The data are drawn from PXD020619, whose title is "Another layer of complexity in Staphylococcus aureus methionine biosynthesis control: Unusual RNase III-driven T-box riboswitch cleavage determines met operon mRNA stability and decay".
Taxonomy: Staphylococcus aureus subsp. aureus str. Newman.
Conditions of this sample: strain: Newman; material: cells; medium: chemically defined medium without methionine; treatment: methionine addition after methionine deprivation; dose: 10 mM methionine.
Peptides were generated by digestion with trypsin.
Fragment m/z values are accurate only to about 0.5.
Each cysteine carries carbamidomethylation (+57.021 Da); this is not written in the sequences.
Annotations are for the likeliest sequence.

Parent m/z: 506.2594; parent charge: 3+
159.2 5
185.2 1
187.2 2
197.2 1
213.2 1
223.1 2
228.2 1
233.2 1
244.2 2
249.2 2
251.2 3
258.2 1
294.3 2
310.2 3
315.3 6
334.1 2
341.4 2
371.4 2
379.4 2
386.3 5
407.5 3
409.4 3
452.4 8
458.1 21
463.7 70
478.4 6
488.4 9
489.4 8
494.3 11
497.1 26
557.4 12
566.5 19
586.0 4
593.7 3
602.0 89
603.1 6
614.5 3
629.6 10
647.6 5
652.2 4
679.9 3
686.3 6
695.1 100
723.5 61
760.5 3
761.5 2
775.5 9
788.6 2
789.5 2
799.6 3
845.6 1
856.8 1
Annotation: 775.5 -> y6, 452.4 -> y7++, 566.5 -> y9++, 602.0 -> y10++, 695.1 -> y11++, 463.7 -> y11+++, 723.5 -> y12++, 315.3 -> b3, 386.3 -> b4, 614.5 -> b6, 379.4 -> y6-H2O++, 557.4 -> y9-H2O++, 159.2 -> imm W
Sequence: AGWAEVKQEEIEK, high, 99%
Mods: none; Theoretical neutral mass: 1515.7569 Da; Error: -0.4 ppm; Source protein: Iron compound ABC transporter, iron compound-binding protein (NWMN_2185, A0A0H3KA04); Position in protein: 223-235; Observed mass: 1515.756 Da; Order not fixed by the main ion series: E5-V6, Q8-K13